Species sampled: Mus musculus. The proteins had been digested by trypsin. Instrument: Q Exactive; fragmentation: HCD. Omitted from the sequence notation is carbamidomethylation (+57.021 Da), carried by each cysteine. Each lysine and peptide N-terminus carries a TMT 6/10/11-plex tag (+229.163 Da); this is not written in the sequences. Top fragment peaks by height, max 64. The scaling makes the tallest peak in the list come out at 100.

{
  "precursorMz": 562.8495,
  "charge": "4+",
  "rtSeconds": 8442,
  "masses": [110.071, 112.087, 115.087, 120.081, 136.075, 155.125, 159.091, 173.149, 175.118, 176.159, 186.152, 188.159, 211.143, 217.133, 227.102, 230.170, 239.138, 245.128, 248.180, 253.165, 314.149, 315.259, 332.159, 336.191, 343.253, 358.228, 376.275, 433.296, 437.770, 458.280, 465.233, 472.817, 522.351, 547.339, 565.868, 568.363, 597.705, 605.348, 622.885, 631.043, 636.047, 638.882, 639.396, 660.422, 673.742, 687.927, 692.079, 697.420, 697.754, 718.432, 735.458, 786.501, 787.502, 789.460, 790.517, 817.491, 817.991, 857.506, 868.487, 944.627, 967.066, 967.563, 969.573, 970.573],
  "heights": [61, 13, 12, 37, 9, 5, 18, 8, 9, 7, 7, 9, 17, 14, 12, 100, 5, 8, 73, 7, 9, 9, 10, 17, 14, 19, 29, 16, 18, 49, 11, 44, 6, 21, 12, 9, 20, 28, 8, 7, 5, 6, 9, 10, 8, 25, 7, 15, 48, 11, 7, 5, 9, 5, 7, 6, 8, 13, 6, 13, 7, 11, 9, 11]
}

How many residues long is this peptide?
The peptide is 13 residues long.

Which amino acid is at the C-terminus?
K = lysine.

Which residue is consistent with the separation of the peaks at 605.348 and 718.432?
A gap of 113.084 fits leucine or isoleucine (L/I), residue mass 113.084.

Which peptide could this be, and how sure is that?
LDFLRPFSVPNKK
Assignment confidence: 0.99

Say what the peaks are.
cleaved tag (230.17), b2 (458.28), y4++ (472.82), immonium F (120.08), y1 (376.28), b3 (605.35), y8++ (687.93), y11+++ (597.71), b5++ (437.77), b1 (343.25), y4 (944.63), b5-NH3 (857.51), immonium R-NH3 (112.09), y6++ (565.87), b4 (718.43), int PFS (332.16), a1 (315.26), y7++ (639.40), int PFS-H2O (314.15), y5++ (522.35), y12+++ (636.05)

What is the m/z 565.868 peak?
The ion y6++ gives the peak at m/z 565.868; it corresponds to the last 6 residues (SVPNKK), charge 2+.